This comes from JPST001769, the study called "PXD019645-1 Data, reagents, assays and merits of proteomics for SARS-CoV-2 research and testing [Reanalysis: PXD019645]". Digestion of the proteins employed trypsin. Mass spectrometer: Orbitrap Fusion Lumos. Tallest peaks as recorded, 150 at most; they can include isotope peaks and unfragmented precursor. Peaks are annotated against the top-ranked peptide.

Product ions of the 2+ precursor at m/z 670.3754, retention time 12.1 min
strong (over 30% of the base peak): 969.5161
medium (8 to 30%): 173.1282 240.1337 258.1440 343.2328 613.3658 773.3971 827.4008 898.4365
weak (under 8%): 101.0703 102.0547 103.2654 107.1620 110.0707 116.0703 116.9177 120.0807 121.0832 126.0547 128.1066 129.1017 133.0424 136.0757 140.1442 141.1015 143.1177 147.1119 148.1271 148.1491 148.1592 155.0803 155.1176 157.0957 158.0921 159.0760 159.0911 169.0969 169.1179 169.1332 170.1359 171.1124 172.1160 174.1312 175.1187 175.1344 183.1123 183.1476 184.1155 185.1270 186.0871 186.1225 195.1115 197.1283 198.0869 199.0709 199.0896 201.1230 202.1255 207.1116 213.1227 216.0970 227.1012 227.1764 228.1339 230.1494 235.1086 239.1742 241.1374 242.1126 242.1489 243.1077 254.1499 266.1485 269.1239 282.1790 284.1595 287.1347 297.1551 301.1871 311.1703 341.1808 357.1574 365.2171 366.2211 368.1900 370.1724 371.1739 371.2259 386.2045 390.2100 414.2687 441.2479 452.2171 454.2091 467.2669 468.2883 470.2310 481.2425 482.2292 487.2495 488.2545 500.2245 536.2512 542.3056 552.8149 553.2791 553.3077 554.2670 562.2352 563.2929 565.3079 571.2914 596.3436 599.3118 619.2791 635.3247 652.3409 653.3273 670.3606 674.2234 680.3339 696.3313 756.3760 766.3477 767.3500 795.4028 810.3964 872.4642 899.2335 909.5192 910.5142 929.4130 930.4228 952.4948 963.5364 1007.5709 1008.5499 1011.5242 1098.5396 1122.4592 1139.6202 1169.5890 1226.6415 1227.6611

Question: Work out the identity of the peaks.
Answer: 969.5161 (y8); 773.3971 (y6); 240.1337 (b3-H2O); 258.1440 (b3); 613.3658 (y5); 343.2328 (a4); 173.1282 (a2); 201.1230 (b2); 872.4642 (y7); 169.1332 (PV-CO internal); 1139.6202 (y10); 175.1187 (y1); 171.1124 (GL internal); 197.1283 (PV internal); 357.1574 (PVC[Carbamidomethyl] internal); 183.1123 (b2-H2O); 143.1177 (GL-CO internal); 230.1494 (a3); 174.1312 (a2 13C); 371.2259 (b4); 241.1374 (b3-H2O 13C); 952.4948 (y8-NH3); 596.3436 (y5-NH3); 133.0424 (immonium C(cam)); 202.1255 (b2 13C); 158.0921 (y1-NH3); 756.3760 (y6-NH3); 184.1155 (b2-H2O 13C); 175.1344 (a2 13C2); 454.2091 (PVC[Carbamidomethyl]P internal); 227.1012 (PE internal); 170.1359 (PV-CO internal 13C); 172.1160 (GL internal 13C); 102.0547 (immonium E)

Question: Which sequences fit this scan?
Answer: ISGLPVC[Carbamidomethyl]PELVR, 99%

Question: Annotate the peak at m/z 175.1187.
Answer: m/z 175.1187 is labelled y1, which refers to the last residue (R), charge 1+.

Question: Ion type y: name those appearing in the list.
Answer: y1, y5, y6, y7, y8 and y10.